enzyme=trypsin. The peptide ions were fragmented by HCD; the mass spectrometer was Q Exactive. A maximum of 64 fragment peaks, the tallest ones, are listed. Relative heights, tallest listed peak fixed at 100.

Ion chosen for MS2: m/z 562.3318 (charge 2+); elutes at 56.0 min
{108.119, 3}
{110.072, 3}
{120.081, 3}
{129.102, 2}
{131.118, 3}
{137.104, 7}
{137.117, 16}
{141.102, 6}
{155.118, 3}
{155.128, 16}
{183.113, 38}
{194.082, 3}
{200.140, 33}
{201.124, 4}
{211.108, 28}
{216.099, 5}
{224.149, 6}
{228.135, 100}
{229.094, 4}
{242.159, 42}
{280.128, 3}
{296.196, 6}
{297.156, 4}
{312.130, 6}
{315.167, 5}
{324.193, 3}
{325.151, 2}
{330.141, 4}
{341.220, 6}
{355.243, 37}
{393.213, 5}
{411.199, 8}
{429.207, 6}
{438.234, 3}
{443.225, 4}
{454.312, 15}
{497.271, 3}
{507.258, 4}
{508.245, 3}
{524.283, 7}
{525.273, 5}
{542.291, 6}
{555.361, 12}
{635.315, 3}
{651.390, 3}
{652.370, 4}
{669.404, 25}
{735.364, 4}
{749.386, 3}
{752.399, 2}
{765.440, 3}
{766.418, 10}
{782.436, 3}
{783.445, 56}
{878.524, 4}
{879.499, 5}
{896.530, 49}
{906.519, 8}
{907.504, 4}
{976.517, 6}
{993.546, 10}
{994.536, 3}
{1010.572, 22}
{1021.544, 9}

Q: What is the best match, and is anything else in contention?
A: LNLNNTVLSK[+8.0142]
Certainty: 0.99

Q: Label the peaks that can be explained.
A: y1 = 155.128; y2 = 242.159; y3 = 355.243; y4 = 454.312; y5 = 555.361; y6 = 669.404; y7 = 783.445; y8 = 896.530; y9 = 1010.572; b2 = 228.135; b3 = 341.220; y1-H2O = 137.117; y2-H2O = 224.149; y6-H2O = 651.390; y6-NH3 = 652.370; y7-H2O = 765.440; y7-NH3 = 766.418; y8-H2O = 878.524; y8-NH3 = 879.499; y9-NH3 = 993.546; b2-NH3 = 211.108; b3-NH3 = 324.193; b4-NH3 = 438.234; b7-NH3 = 752.399; a2 = 200.140; internal-TV-H2O = 183.113; internal-TV = 201.124; internal-NT = 216.099; internal-NN = 229.094; internal-NTV-H2O = 297.156; internal-NNT-H2O = 312.130; internal-NTV = 315.167; internal-NNT = 330.141; internal-NNTV = 429.207; internal-LNNT = 443.225